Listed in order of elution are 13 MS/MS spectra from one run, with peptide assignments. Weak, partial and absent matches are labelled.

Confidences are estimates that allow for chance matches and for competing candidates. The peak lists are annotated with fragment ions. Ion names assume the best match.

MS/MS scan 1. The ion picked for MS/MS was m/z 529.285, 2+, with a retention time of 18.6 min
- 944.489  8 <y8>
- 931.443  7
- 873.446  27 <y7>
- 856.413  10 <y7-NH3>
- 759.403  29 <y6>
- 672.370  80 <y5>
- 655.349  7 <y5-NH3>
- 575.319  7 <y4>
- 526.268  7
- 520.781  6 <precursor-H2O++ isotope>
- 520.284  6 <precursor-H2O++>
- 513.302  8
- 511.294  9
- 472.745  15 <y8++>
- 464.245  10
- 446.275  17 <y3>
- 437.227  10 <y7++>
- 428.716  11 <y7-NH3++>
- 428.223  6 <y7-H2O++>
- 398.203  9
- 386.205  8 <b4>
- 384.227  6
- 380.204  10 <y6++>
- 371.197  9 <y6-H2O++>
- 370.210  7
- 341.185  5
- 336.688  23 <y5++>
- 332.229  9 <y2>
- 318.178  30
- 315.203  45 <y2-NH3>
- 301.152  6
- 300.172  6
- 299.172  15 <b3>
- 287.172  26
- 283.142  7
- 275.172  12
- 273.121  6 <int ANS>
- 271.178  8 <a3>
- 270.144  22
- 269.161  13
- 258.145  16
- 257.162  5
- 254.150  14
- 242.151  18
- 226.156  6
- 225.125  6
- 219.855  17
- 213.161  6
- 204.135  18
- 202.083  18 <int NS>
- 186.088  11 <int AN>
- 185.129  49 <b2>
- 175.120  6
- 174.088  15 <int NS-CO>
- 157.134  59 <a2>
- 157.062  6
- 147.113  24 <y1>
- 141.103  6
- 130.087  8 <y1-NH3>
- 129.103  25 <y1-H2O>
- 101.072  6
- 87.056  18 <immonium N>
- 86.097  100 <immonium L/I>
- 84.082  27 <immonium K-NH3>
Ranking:
1. LANSPENK(+57.02)K - 0.75

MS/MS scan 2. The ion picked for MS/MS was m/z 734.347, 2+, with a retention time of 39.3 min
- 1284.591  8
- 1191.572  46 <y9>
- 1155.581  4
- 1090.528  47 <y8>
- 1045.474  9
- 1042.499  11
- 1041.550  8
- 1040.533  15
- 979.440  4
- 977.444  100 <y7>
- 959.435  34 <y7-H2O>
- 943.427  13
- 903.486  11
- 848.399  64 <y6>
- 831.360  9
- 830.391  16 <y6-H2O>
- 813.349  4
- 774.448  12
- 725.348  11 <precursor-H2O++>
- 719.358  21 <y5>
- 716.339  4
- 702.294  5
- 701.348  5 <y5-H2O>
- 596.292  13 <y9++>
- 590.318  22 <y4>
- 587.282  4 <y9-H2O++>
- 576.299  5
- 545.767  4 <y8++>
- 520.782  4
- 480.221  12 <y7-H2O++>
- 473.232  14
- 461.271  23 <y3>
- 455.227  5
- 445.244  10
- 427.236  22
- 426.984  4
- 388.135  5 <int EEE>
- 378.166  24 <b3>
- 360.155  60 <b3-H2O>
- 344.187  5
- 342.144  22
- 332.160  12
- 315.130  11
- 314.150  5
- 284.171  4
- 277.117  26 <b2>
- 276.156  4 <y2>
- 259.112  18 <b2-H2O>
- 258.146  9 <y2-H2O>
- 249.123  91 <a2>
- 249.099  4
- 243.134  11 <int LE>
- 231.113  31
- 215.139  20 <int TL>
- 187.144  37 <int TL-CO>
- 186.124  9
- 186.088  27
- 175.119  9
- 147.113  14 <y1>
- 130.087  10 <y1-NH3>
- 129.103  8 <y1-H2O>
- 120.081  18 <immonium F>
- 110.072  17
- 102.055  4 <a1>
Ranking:
1. EFTLEEEEK(+57.02)EK - 0.75

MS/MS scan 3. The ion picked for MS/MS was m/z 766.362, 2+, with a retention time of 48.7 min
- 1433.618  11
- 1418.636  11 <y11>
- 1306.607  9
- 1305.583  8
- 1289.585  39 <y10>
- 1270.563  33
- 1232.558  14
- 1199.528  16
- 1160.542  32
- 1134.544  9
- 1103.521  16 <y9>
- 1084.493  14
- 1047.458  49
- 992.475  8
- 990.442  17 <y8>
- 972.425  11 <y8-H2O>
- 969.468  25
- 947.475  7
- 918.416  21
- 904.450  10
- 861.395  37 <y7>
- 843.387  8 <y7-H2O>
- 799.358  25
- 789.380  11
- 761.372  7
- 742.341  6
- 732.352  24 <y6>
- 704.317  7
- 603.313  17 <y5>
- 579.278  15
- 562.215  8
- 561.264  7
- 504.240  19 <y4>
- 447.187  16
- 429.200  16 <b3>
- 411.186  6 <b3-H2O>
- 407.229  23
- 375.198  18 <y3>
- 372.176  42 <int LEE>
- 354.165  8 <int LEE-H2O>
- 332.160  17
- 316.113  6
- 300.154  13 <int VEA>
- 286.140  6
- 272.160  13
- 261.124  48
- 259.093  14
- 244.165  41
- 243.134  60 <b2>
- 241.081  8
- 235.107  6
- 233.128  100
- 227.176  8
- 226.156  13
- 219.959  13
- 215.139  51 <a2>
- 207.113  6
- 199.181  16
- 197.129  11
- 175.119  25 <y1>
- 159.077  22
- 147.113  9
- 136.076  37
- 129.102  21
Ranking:
1. IEE(+57.02)LEEEVEAER - 0.40
2. IEELE(+57.02)EEVEAER - 0.25
The fragments leave the site open.

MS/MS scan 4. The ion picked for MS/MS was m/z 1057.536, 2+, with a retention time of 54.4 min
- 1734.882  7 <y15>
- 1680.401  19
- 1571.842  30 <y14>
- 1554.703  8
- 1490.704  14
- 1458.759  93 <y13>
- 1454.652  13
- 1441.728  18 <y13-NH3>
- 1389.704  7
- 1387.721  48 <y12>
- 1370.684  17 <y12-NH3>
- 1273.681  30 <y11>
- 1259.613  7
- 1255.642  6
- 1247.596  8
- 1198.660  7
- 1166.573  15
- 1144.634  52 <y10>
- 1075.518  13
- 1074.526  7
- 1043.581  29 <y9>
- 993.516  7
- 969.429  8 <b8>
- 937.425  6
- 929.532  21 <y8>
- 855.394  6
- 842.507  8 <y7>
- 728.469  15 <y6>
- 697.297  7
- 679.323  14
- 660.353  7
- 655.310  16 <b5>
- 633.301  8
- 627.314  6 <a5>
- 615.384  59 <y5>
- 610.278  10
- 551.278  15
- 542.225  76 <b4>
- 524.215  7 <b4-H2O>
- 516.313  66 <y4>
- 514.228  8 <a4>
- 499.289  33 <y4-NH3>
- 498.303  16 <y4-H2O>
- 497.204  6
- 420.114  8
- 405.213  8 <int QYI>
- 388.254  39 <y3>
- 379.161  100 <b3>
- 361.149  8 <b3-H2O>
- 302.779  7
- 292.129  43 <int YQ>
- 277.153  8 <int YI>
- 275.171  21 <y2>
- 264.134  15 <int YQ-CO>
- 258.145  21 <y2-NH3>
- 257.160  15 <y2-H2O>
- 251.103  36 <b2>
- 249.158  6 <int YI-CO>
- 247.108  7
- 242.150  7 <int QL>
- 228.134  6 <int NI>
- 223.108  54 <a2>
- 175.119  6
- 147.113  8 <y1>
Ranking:
1. SYQYIANETNSNIVQLQK via the M+1 peak - 0.99

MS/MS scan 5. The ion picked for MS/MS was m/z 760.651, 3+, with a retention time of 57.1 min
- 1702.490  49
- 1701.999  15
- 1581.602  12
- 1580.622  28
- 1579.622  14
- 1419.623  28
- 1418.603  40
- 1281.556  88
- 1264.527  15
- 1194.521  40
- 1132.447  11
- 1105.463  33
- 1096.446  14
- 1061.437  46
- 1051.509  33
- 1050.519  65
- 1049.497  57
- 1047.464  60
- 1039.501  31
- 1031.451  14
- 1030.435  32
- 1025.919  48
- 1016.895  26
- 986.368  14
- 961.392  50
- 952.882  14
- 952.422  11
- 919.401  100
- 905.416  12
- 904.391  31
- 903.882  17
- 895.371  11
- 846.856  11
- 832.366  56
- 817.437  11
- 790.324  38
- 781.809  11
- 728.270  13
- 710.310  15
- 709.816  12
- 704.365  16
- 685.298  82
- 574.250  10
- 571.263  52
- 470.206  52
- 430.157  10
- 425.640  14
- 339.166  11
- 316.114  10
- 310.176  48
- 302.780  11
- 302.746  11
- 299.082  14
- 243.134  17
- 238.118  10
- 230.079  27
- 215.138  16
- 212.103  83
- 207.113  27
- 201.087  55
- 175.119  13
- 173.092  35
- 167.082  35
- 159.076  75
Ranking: unknown

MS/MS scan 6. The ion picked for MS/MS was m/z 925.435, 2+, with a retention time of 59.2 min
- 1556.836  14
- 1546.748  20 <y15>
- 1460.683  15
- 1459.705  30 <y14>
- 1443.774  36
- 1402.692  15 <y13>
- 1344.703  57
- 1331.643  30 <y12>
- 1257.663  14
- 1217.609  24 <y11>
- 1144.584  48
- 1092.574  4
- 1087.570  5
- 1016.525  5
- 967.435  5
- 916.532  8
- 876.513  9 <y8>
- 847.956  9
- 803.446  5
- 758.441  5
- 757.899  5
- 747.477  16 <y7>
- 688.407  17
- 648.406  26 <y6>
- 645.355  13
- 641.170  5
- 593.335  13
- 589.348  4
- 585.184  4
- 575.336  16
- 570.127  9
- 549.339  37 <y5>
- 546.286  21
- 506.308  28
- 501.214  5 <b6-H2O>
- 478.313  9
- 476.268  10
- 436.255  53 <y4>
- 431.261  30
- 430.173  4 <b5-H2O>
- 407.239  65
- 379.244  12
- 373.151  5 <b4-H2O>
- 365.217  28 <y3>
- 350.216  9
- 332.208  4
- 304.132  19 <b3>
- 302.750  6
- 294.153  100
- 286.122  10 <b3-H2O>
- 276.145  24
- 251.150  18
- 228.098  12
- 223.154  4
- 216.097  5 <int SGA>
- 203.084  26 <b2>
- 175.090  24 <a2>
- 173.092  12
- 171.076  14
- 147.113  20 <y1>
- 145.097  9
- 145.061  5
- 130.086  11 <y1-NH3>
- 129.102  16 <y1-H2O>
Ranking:
1. MATSGANDED(-18.01)EVVIAAFK - 0.80
2. MATSGAND(-18.01)EDEVVIAAFK - 0.05
The fragments leave the site open.

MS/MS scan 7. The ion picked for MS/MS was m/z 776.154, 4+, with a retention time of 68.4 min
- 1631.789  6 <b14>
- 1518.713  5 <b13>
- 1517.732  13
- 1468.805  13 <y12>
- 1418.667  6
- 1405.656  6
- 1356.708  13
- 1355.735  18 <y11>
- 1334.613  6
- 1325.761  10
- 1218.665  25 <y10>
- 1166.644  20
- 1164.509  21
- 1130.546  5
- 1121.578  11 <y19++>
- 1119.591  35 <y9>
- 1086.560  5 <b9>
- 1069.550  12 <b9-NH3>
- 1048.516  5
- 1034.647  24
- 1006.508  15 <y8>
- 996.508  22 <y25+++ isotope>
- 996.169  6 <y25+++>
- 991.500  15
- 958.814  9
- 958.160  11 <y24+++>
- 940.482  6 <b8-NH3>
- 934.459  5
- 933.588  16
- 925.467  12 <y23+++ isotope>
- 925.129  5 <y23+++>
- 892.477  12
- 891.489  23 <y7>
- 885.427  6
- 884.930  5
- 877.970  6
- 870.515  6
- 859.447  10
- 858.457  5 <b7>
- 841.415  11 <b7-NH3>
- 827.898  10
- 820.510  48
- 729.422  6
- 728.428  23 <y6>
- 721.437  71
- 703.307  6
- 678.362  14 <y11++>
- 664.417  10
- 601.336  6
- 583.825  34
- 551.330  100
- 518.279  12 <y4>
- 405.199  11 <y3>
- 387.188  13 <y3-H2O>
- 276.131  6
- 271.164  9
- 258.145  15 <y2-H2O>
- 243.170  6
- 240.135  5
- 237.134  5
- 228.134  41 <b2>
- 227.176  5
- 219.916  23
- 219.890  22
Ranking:
1. INVYRPDVEC(+57.02)TNGIIHVIDYPLLEEK via the M+2 peak - 0.95

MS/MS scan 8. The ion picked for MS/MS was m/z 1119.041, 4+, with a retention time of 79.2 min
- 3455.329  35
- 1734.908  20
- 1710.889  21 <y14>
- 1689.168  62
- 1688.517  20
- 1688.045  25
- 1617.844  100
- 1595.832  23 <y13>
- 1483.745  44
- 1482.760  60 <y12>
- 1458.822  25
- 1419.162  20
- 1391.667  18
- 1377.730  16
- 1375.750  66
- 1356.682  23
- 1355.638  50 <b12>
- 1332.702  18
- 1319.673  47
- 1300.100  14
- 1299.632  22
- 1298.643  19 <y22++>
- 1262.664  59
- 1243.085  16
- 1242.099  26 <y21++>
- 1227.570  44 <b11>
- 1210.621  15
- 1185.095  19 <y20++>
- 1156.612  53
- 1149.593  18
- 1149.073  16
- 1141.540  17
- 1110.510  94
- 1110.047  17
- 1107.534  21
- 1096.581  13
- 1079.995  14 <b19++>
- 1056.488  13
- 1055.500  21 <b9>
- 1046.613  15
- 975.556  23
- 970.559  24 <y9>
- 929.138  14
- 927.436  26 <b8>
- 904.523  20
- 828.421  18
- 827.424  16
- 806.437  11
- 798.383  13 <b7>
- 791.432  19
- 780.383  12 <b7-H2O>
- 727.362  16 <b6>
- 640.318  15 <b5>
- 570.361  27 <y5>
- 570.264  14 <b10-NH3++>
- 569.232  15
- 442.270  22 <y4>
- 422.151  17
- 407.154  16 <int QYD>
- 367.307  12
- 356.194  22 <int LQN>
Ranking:
1. HLQNFSAEQTAQYDQLINGVSNDWDIYYWATEVKPTPK via the M+3 peak - 0.85

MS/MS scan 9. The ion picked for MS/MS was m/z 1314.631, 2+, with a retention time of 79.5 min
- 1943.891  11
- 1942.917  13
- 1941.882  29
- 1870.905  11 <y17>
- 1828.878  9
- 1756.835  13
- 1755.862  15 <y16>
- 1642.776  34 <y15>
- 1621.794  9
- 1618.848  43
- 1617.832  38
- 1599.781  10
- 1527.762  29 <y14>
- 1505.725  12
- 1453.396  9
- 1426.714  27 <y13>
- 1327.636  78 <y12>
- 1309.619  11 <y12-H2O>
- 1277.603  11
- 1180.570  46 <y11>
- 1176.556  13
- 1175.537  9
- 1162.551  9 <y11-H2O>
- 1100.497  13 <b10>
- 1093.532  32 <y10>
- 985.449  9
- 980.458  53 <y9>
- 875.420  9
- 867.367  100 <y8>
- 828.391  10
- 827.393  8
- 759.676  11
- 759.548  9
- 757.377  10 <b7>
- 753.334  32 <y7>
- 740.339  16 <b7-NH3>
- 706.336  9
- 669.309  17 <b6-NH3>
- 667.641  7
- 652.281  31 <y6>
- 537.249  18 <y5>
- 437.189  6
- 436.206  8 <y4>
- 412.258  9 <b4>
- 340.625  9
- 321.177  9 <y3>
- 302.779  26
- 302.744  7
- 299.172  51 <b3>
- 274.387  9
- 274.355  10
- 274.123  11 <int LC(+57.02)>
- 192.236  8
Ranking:
1. LGQLC(+57.02)NADLDTVFSLINTDTDSSK via the M+1 peak - 0.99

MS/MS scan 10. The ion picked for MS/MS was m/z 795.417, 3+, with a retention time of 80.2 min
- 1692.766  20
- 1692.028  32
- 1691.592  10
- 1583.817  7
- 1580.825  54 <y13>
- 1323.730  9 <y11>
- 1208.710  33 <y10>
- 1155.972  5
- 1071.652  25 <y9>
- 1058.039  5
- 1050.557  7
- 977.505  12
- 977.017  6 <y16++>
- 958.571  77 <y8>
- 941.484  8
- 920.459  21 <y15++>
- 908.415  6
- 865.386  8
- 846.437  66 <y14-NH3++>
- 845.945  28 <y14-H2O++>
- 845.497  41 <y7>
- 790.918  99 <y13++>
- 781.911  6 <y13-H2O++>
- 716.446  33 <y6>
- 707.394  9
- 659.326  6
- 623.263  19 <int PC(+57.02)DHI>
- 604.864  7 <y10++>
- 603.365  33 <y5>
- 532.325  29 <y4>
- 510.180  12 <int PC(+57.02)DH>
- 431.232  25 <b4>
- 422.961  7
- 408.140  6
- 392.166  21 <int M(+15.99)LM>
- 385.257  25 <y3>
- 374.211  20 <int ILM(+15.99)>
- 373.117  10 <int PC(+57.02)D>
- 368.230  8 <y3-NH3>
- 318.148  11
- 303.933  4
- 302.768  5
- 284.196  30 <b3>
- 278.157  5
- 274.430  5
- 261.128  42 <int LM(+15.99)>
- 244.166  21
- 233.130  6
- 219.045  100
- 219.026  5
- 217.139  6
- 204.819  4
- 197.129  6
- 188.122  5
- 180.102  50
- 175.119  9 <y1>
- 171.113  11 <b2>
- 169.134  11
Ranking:
1. GILM(+15.99)LMQPC(+57.02)DHIIEIAFPLR via the M+1 peak - 0.99

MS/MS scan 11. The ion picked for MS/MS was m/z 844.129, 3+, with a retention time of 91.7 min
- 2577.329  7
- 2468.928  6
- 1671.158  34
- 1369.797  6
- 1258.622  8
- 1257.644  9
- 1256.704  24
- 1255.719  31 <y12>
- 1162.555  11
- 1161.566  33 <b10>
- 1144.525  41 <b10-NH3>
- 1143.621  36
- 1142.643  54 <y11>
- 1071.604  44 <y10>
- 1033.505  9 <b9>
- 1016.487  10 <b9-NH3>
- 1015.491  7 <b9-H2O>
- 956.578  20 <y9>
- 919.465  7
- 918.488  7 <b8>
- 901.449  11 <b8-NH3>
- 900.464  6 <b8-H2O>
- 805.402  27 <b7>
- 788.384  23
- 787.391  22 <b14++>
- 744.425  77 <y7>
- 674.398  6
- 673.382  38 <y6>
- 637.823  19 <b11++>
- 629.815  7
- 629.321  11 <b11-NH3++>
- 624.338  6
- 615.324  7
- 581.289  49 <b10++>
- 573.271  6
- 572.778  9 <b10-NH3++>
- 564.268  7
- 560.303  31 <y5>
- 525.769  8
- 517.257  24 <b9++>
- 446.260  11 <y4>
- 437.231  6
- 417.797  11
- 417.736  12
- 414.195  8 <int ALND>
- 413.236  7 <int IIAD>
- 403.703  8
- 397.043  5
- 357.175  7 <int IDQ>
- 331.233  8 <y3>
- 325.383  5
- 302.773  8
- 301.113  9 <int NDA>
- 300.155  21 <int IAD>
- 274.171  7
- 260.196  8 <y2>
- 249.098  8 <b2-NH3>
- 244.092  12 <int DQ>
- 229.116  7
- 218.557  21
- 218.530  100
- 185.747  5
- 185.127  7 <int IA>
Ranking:
1. QHPTLNNIDQIIADLVALNDALK via the M+1 peak - 0.99

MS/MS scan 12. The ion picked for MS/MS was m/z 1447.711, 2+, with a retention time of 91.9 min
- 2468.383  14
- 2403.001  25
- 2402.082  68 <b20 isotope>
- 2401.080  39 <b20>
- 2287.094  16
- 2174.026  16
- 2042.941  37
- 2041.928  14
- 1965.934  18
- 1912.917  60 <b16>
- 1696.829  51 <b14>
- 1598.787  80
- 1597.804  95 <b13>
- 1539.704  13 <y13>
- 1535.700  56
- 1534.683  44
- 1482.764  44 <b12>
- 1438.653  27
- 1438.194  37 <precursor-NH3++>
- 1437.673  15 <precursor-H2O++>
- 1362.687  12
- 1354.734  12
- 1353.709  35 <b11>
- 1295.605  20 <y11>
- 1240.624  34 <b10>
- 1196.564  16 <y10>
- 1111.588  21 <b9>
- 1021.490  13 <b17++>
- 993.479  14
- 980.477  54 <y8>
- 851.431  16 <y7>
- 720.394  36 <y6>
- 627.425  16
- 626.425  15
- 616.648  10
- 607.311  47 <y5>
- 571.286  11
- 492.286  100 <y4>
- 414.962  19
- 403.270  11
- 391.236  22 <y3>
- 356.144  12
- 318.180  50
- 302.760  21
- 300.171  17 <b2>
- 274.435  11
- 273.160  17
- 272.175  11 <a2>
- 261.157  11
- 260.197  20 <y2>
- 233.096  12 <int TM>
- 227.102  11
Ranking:
1. WLLGQLERDEIEDVTDEMLDTMIK via the M+2 peak - 0.99

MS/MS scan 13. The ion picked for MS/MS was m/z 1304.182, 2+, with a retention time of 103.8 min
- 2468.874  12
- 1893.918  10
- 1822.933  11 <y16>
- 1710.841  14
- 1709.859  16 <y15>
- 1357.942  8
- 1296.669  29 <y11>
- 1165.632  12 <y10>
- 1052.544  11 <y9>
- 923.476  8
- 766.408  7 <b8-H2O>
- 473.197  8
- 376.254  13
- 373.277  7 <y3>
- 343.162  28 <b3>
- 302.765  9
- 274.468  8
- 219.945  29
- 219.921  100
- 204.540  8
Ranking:
1. VENVGLTAINDALMIENAMYAILK via the M+1 peak - 0.90

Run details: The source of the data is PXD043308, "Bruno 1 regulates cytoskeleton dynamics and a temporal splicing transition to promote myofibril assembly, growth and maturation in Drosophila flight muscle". The sample was obtained from Drosophila melanogaster. Dissected flight muscle (30 flies per sample) processed with iST kit (trypsin); peptides separated on 25 cm C18 nanoLC column, 100 min gradient; Q Exactive HF, data-dependent top-10 acquisition, label-free. Recorded for this sample: material: flight muscle. The protease used was trypsin. The spectra come from Q Exactive HF, and fragmentation was by HCD.